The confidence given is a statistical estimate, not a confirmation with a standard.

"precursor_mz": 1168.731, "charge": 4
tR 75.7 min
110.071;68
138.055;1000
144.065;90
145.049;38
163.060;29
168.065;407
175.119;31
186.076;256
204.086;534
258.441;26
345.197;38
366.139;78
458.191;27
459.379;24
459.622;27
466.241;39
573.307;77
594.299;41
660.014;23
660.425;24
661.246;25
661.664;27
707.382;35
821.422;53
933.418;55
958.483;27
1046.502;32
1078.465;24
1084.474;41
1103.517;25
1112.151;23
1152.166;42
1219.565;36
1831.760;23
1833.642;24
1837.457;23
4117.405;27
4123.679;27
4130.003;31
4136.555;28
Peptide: no peptide assigned
Measured neutral mass: 4670.895 Da

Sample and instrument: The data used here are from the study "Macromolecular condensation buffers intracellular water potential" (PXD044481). The biological source of the sample is Mus musculus. Sample conditions: material: primary lung fibroblasts; tmt channels: control, hypoosmotic, hyperosmotic, low temperature, high temperature (duplicates) mixed in one run. The sample was digested using trypsin. The measurements used Q Exactive as the mass spectrometer and HCD for fragmentation.